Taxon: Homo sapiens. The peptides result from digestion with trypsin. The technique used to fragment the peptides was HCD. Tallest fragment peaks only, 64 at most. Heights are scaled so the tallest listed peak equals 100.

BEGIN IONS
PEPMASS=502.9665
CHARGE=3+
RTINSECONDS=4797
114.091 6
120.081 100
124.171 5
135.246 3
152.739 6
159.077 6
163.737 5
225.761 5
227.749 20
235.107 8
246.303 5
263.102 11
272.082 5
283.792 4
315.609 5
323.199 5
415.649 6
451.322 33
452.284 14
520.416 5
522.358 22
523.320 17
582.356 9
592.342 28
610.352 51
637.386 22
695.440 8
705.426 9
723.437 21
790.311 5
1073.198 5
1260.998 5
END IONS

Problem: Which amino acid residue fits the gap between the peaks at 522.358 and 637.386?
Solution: The observed gap, 115.028, agrees with the residue mass of aspartate (D), 115.027.

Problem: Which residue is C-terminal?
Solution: Lysine, symbol K.

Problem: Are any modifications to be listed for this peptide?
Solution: Yes, list a TMTpro tag on the N-terminus and a TMTpro tag on K8.

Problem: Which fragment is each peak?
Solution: y1 451.322 | y2 522.358 | y3 637.386 | b1 452.284 | b2 523.320 | b3 610.352 | b4 723.437 | b3-H2O 592.342 | b4-H2O 705.426 | a3 582.356 | a4 695.440 | int. AS 159.077 | int. FD-CO 235.107 | int. FD 263.102 | imm(F) 120.081

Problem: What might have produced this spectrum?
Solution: [+304.2071]-FASLFDAK[+304.2071] (very high)

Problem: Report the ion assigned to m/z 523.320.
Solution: Ion: b2. m/z: 523.320. Corresponds to the first 2 residues (FA), charge 1+.

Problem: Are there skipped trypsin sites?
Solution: None were missed.